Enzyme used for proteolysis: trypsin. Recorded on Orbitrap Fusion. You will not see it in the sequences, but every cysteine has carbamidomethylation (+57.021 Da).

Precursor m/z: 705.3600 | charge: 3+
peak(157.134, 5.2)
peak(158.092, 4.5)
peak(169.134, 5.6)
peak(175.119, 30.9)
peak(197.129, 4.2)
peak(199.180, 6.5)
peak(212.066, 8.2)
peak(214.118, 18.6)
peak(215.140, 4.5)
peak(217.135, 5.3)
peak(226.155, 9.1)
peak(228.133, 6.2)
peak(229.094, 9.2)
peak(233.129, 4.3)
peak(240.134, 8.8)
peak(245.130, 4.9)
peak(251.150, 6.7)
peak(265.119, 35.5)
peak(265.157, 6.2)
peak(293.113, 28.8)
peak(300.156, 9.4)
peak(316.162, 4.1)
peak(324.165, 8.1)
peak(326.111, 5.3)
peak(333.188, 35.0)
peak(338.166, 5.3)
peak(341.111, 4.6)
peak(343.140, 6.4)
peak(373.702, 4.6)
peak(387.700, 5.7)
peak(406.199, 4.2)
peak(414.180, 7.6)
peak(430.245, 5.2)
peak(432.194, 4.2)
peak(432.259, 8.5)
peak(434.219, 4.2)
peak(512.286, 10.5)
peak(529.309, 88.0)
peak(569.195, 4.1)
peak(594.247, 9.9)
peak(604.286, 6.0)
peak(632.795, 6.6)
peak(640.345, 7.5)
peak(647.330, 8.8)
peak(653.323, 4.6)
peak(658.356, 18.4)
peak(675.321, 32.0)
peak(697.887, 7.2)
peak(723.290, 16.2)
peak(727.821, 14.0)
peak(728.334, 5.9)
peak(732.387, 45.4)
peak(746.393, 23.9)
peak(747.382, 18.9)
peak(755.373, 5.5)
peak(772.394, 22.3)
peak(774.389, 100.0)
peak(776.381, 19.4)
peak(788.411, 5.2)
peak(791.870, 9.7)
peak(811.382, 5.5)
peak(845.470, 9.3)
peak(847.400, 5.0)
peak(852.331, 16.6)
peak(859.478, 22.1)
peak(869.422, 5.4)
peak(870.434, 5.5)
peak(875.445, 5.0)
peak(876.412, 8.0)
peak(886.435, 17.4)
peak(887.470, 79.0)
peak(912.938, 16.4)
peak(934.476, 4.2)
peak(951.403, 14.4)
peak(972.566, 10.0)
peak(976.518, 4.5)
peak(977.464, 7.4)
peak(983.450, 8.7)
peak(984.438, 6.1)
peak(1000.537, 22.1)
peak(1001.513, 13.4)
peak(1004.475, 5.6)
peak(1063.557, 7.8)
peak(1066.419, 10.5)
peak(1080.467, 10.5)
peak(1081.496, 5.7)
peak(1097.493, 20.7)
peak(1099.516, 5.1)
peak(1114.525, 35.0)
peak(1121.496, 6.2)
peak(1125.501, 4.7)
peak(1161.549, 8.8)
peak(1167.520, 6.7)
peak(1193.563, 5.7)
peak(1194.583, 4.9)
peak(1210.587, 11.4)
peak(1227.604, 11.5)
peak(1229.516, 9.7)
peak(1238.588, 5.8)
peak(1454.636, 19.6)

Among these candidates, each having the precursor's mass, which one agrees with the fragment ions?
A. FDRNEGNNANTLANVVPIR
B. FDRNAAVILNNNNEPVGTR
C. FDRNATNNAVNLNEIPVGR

The answer is B. Matched b and y fragment ions: 1 for A, 16 for B and 2 for C.

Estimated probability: 99%
Marked peaks: y(1) +R at 175.12; y(3) +GT at 333.19; y(4) +V at 432.26; y(5) +P at 529.31; y(5)++ at 265.16; y(6) +E at 658.36; y(7) +N at 772.39; y(8) +N at 886.44; y(10) +NN at 1114.53; y(11) +L at 1227.60; b(5) at 604.29; b(6) +A at 675.32; b(6)++ at 338.17; b(7) +V at 774.39; b(7)++ at 387.70; b(8) +I at 887.47; y(1)-NH3 at 158.09; y(3)-NH3 at 316.16; y(5)-NH3 at 512.29; y(6)-H2O at 640.35; y(7)-NH3 at 755.37; y(8)-NH3 at 869.42; y(9)-NH3 at 983.45; y(10)-NH3 at 1097.49; y(11)-NH3 at 1210.59; y(14)-NH3++ at 747.38; b(8)-NH3 at 870.43; a(6) at 647.33; a(7) at 746.39; a(8) at 859.48; int. PV-CO at 169.13; int. PV at 197.13; int. LN at 228.13; int. NN at 229.09
Another precursor seems to contribute: AAAMSMIPTSTGAAK (2+, m/z 704.35): b(3) at 214.12; b(5) at 432.19; y(8) at 732.39; y(9) at 845.47; y(10) at 976.52; y(12) at 1194.58